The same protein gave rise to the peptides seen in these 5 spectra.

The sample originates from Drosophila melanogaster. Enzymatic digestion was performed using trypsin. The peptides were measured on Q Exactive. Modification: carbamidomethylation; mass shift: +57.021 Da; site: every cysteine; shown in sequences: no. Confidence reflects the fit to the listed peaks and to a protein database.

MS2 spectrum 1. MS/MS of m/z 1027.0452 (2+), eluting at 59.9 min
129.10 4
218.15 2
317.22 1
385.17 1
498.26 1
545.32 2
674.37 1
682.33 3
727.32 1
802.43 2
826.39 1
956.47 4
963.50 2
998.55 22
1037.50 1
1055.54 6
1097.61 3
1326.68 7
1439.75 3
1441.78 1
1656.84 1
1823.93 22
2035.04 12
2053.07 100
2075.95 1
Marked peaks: 218.15 -> y2 +AK; 317.22 -> y3 +V; 545.32 -> y5 +ID; 674.37 -> y6 +E; 802.43 -> y8 +GA; 998.55 -> y10 +PV; 1097.61 -> y11 +V; 1326.68 -> y13 +ND; 1439.75 -> y14 +I; 1823.93 -> y18; 956.47 -> b9; 1055.54 -> b10 +V; 129.10 -> y1-H2O; 2053.07 -> prec; 385.17 -> internal PASE; 498.26 -> internal PASEI
Suggested sequence: KTPASEINDVPVGAEIDVAK
Estimated confidence: very strong
Could also be: nothing close

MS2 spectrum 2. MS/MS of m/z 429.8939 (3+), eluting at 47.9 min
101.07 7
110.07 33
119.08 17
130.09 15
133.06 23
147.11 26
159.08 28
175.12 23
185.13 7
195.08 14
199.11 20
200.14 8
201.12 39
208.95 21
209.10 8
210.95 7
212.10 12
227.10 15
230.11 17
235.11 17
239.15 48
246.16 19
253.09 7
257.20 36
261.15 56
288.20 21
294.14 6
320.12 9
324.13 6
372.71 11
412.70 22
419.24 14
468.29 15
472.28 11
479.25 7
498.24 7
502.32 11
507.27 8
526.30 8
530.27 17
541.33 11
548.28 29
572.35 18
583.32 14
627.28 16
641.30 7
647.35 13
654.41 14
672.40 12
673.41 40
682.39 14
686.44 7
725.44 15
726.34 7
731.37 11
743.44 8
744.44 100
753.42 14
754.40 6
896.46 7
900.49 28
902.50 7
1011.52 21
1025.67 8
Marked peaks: 147.11 -> y1 +K; 468.29 -> y4 +HAL; 583.32 -> y5 +D; 682.39 -> y6 +V; 753.42 -> y7 +A; 900.49 -> y8 +F; 159.08 -> b2 +SA; 130.09 -> y1-NH3; 1011.52 -> y9-NH3; 101.07 -> immonium Q; 110.07 -> immonium H
Suggested sequence: SATQFAVDHALK
Estimated confidence: very strong
Could also be: nothing close

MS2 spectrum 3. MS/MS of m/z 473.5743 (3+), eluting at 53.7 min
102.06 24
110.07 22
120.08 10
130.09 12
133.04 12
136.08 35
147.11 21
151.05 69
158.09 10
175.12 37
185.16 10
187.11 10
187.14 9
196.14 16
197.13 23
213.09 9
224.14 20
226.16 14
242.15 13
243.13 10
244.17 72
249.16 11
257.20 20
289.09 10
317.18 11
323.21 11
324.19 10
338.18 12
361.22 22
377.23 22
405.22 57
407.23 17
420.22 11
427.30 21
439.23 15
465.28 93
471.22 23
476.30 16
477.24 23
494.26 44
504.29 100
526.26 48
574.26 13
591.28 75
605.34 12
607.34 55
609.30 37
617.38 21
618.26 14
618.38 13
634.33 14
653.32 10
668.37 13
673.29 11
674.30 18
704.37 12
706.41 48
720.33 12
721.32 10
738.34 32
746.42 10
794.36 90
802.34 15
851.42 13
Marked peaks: 175.12 -> y1 +R; 338.18 -> y2 +Y; 439.23 -> y3 +T; 526.26 -> y4 +S; 673.29 -> y5 +M[Oxidation]; 802.34 -> y6 +E; 405.22 -> b4; 504.29 -> b5 +V; 617.38 -> b6 +L; 746.42 -> b7 +E; 158.09 -> y1-NH3; 609.30 -> y5-CH4SO; 738.34 -> y6-CH4SO; 377.23 -> a4; 476.30 -> a5; 102.06 -> immonium E; 110.07 -> immonium H; 136.08 -> immonium Y
Suggested sequence: HGPIVLEM[Oxidation]STYR
Estimated confidence: very strong
Could also be: nothing close
Further peaks fit a co-eluting peptide: QLVLSYPK/2 at m/z 474.28, with 147.11 -> y1; 242.15 -> b2; 244.17 -> y2; 407.23 -> y3; 494.26 -> y4; 607.34 -> y5; 706.41 -> y6

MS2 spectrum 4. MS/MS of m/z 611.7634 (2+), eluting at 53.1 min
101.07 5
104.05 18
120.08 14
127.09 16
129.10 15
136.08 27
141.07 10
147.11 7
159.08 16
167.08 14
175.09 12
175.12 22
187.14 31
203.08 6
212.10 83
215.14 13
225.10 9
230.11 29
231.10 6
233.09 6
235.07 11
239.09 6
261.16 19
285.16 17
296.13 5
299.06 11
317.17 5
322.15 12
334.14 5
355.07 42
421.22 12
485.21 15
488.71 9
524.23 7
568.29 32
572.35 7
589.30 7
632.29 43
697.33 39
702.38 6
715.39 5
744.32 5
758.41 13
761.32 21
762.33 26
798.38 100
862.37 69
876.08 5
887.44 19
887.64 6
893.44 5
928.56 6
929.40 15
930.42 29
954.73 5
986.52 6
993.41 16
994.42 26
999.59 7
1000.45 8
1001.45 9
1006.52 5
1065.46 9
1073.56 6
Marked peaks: 175.12 -> y1 +R; 322.15 -> y2 +M[Oxidation]; 485.21 -> y3 +Y; 632.29 -> y4 +F; 761.32 -> y5 +E; 862.37 -> y6 +T; 993.41 -> y7 +M; 159.08 -> b2 +AS; 230.11 -> b3 +A; 421.22 -> y3-CH4SO; 568.29 -> y4-CH4SO; 697.33 -> y5-CH4SO; 798.38 -> y6-CH4SO; 1000.45 -> y8-CH4SO; 141.07 -> b2-H2O; 212.10 -> b3-H2O; 104.05 -> immonium M; 120.08 -> immonium F; 136.08 -> immonium Y; 1001.45 -> y8-CH4SO M+1
Suggested sequence: ASAMTEFYM[Oxidation]R
Estimated confidence: very strong
Could also be: nothing close

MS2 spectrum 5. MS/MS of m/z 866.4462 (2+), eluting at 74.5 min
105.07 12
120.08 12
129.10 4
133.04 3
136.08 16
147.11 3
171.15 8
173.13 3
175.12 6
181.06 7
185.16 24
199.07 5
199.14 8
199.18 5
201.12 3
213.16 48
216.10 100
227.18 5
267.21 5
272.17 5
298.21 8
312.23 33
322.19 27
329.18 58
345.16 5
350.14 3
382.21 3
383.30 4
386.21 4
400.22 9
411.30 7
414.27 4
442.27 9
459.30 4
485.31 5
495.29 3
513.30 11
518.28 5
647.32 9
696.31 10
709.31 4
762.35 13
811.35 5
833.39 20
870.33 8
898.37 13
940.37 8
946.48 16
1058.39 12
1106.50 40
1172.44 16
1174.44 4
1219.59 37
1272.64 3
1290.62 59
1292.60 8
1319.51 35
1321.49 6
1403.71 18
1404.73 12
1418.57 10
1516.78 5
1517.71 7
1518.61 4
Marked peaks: 147.11 -> y1 +K; 518.28 -> y4 +EEL; 647.32 -> y5 +E; 762.35 -> y6 +D; 833.39 -> y7 +A; 946.48 -> y8 +L; 1106.50 -> y9 +C; 1219.59 -> y10 +L; 1290.62 -> y11 +A; 1403.71 -> y12 +I; 216.10 -> b2 +SQ; 329.18 -> b3 +I; 442.27 -> b4 +I; 513.30 -> b5 +A; 129.10 -> y1-H2O; 199.07 -> b2-NH3; 495.29 -> b5-H2O; 414.27 -> a4; 485.31 -> a5; 199.18 -> internal II-CO; 227.18 -> internal II; 298.21 -> internal IIA; 345.16 -> internal ALC; 133.04 -> immonium C(cam)
Suggested sequence: SQIIALCLADEEELK
Estimated confidence: very strong
Could also be: nothing close
Further peaks fit a co-eluting peptide: LVVVFNCSDQMDFR/2 at m/z 865.41, with 175.12 -> y1; 213.16 -> b2; 312.23 -> b3; 322.19 -> y2; 411.30 -> b4; 696.31 -> y5; 811.35 -> y6; 898.37 -> y7; 1172.44 -> y9; 1319.51 -> y10

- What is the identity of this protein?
  Pyruvate dehydrogenase E1 component subunit alpha (Pdha2, Q9W4H4).

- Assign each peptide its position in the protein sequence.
  ASAMTEFYMR (238-247), SATQFAVDHALK (266-277), HGPIVLEMSTYR (278-289), SQIIALCLADEEELK (323-337), KTPASEINDVPVGAEIDVAK (401-420).

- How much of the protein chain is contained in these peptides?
  69 of 479 residues; coverage 14%.